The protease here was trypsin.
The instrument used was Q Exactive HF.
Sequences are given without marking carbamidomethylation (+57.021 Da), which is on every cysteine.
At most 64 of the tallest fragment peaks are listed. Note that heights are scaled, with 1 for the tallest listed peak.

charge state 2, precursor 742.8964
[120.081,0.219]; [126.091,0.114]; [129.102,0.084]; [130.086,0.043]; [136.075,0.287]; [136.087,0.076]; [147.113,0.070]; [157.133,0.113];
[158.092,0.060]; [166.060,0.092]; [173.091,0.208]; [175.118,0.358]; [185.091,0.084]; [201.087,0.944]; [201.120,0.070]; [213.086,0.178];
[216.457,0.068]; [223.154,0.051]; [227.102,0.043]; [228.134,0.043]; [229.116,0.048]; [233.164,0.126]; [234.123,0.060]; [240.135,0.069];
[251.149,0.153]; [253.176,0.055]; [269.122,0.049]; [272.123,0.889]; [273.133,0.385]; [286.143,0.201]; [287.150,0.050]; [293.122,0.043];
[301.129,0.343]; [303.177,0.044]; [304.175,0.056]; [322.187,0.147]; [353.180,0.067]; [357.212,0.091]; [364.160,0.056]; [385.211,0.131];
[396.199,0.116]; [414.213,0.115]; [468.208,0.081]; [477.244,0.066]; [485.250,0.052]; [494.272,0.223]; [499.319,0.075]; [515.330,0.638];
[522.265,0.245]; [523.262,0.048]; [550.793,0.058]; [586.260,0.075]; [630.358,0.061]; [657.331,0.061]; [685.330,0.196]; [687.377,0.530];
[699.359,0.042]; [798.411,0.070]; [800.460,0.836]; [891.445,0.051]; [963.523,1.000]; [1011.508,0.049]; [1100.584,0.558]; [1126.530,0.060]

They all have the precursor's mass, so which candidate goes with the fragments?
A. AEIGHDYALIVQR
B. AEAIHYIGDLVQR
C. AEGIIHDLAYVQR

Answer: B, AEAIHYIGDLVQR. Per candidate, the matched b and y ions number 4 for A, 15 for B and 3 for C.

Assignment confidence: 99%
Annotated peaks:
| m/z | ion |
|---|---|
| 175.118 | y1 |
| 303.177 | y2 |
| 515.330 | y4 |
| 630.358 | y5 |
| 687.377 | y6 |
| 800.460 | y7 |
| 963.523 | y8 |
| 1100.584 | y9 |
| 550.793 | y9++ |
| 201.087 | b2 |
| 272.123 | b3 |
| 385.211 | b4 |
| 522.265 | b5 |
| 685.330 | b6 |
| 798.411 | b7 |
| 158.092 | y1-NH3 |
| 173.091 | a2 |
| 357.212 | a4 |
| 494.272 | a5 |
| 657.331 | a6 |
| 223.154 | int. IH-CO |
| 228.134 | int. VQ |
| 229.116 | int. DL |
| 251.149 | int. IH |
| 273.133 | int. HY-CO |
| 301.129 | int. HY |
| 322.187 | int. AIH |
| 414.213 | int. IHY |
| 485.250 | int. AIHY |
| 136.075 | imm. Y |